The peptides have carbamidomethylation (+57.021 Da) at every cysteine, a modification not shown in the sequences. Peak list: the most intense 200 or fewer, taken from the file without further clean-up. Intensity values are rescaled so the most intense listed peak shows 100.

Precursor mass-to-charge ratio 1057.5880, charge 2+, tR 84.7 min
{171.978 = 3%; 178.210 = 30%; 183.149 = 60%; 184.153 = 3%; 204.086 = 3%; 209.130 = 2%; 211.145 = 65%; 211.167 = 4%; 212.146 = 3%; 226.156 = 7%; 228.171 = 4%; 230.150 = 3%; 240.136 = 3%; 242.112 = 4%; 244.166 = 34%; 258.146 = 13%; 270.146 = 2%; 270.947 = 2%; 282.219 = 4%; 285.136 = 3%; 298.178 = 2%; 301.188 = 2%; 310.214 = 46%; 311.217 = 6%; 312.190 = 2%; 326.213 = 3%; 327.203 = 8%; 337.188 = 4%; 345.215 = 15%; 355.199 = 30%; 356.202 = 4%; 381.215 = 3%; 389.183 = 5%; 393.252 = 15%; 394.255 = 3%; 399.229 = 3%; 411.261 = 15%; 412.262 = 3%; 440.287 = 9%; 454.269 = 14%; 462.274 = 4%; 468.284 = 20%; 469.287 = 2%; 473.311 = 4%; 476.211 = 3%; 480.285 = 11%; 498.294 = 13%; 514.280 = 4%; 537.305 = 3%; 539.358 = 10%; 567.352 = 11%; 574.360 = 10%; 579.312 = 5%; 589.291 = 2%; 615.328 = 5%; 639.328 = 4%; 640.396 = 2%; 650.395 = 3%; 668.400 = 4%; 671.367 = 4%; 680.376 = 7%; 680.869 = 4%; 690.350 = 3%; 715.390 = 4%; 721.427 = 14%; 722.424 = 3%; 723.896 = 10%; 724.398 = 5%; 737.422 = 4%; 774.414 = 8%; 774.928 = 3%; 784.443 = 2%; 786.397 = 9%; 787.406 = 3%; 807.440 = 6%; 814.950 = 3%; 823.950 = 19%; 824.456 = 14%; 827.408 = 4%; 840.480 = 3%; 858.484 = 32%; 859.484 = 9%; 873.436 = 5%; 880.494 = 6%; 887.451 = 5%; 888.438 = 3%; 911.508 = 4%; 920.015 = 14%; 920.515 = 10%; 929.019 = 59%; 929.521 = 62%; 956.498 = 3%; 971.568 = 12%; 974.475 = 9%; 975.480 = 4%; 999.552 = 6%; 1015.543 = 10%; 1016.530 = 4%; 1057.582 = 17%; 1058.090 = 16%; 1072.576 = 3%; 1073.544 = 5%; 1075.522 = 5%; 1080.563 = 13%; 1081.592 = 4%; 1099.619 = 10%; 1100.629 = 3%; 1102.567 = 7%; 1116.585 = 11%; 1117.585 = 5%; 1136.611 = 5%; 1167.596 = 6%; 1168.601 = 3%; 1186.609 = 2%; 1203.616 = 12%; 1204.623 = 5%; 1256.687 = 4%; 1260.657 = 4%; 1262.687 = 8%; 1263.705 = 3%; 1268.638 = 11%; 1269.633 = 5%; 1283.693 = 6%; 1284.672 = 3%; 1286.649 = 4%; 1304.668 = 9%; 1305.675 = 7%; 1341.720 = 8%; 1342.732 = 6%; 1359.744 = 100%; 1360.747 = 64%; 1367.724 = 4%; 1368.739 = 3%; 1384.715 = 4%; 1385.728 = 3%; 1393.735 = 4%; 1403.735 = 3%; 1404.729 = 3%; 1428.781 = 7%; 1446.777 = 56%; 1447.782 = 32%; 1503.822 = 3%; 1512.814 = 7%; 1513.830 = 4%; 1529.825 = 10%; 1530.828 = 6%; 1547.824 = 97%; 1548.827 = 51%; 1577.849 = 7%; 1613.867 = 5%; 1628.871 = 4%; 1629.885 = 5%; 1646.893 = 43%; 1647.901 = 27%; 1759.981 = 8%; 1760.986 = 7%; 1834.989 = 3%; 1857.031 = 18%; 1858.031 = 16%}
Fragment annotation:
ion	m/z
IP-CO internal	183.15
IP-CO internal isotope	184.15
IP internal	211.15
IP internal isotope	212.15
y2-H2O	226.16
a3	230.15
b3-H2O	240.14
y2	244.17
b3	258.15
HF internal	285.14
PIV internal	310.21
PIV internal isotope	311.22
y3-H2O	327.20
b4-H2O	337.19
y3	345.22
b4	355.20
b4 isotope	356.20
PYQ internal	389.18
PIVT internal	411.26
PIVT internal isotope	412.26
a5	440.29
b5	468.28
b5 isotope	469.29
y4	473.31
PIVTS internal	498.29
HFTK internal	514.28
a6	539.36
b6	567.35
y5	574.36
PYQIH internal	639.33
b7-H2O	650.40
b7	668.40
y11-H2O++	671.37
y11++	680.38
y6	721.43
y6 isotope	722.42
y12++	723.90
y12++ isotope	724.40
b8-H2O	737.42
y13++	774.41
PYQIHF internal	786.40
PYQIHF internal isotope	787.41
y14-H2O++	814.95
y14++	823.95
y14++ isotope	824.46
y7-H2O	840.48
y7	858.48
y7 isotope	859.48
y15++	880.49
y16-H2O++	920.02
y16-H2O++ isotope	920.52
y16++	929.02
y16++ isotope	929.52
y8	971.57
b10	1015.54
precursor++	1057.58
precursor++ isotope	1058.09
y9	1099.62
y9 isotope	1100.63
b12	1256.69
y10	1262.69
y11-H2O	1341.72
y11-H2O isotope	1342.73
y11	1359.74
y11 isotope	1360.75
b13	1393.74
y12-H2O	1428.78
y12	1446.78
y12 isotope	1447.78
y13-H2O	1529.83
y13-H2O isotope	1530.83
y13	1547.82
y13 isotope	1548.83
y14-H2O	1628.87
y14-H2O isotope	1629.89
y14	1646.89
y14 isotope	1647.90
y15	1759.98
y15 isotope	1760.99
y16	1857.03
y16 isotope	1858.03
Call: SGIPIVTSPYQIHFTKTPK
Assignment confidence: firm, 99%
Chemical formula: C99H156N24O27
Calculated monoisotopic mass: 2113.1572 Da
Mass error: +2.0 ppm
Bonds covered: 15 of 18
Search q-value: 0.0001
Observed mass: 2113.161 Da

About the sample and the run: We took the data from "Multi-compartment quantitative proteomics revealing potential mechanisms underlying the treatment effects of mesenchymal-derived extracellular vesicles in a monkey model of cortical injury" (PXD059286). The material is from Macaca mulatta. The sample: material: depleted plasma; health: cortical injury of primary motor cortex; time: 14 days after injury (before second infusion). The protease used was trypsin. Instrument and fragmentation method: Orbitrap Fusion Lumos, HCD.